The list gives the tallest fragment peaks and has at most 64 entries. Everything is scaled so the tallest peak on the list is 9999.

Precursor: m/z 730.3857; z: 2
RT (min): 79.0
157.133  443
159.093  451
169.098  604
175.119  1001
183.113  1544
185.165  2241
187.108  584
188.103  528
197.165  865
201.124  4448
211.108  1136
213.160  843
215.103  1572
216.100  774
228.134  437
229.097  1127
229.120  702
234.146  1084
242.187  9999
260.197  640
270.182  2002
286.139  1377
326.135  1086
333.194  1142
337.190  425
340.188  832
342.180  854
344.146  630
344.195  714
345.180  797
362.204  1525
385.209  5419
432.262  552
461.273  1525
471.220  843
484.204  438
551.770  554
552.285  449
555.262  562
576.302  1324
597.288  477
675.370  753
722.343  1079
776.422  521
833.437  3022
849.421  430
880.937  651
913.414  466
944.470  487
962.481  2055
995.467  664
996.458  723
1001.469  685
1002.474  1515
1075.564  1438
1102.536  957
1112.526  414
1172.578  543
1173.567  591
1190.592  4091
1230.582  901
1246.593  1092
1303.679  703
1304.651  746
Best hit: (+57.02)-VIDLEGTVDVQSK (confidence 70%)
Neutral mass: 1458.757 Da
Fragment annotation:
242.187 → a2
385.209 → b3
201.124 → int(TV)
1190.592 → y11
833.437 → y8
962.481 → y9
270.182 → b2
215.103 → int(VD)
183.113 → int(TV-H2O)
362.204 → y3
461.273 → y4
1075.564 → y10
576.302 → y5
234.146 → y2
345.180 → y3-NH3
216.100 → int(QS)
675.370 → y6
344.195 → y3-H2O
1303.679 → y12
229.120 → int(ID)
1173.567 → y11-NH3
187.108 → int(VD-CO)
1172.578 → y11-H2O
188.103 → int(QS-CO)
776.422 → y7
944.470 → y9-H2O
228.134 → int(VQ)

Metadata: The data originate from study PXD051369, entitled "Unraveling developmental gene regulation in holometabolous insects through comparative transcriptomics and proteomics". Source organism: Bombyx mori. The sample: material: whole animal; time: egg, freshly laid (white); stage: egg. Protease used: trypsin. The mass spectrometer used was Orbitrap Exploris 480, with HCD as the fragmentation method.